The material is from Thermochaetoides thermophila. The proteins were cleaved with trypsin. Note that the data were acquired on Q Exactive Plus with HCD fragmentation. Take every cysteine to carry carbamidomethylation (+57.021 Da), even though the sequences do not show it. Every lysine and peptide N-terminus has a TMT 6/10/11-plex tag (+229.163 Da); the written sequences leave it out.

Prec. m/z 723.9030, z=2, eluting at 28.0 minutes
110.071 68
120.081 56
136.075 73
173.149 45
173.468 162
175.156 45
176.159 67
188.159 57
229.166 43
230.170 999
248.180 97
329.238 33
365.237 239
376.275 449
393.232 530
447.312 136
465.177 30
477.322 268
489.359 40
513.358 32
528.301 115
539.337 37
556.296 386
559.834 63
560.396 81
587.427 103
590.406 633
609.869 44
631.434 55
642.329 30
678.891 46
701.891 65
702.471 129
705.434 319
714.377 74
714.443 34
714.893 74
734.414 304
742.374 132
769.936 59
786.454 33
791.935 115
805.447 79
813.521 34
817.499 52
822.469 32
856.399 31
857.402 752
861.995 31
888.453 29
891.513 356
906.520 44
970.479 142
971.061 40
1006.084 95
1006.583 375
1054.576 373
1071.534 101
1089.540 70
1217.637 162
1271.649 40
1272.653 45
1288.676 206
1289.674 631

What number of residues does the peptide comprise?
Peptide length = 7 residues.

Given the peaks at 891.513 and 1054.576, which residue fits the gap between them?
The spacing of 163.063 matches tyrosine (Y), whose residue mass is 163.063.

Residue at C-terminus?
Lysine, K.

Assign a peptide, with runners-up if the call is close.
YYWDLTK
Match probability: 99%

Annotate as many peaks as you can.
[(136.075, "imm Y"), (230.170, "whole tag"), (365.237, "a1"), (376.275, "y1"), (393.232, "b1"), (465.177, "int YWD"), (477.322, "y2"), (528.301, "a2"), (556.296, "b2"), (590.406, "y3"), (705.434, "y4"), (714.377, "a3"), (714.893, "prec-H2O²⁺"), (742.374, "b3"), (857.402, "b4"), (891.513, "y5"), (970.479, "b5"), (1054.576, "y6"), (1071.534, "b6")]

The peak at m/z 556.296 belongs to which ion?
m/z 556.296, ion b2, the first 2 residues (YY), charge 1+.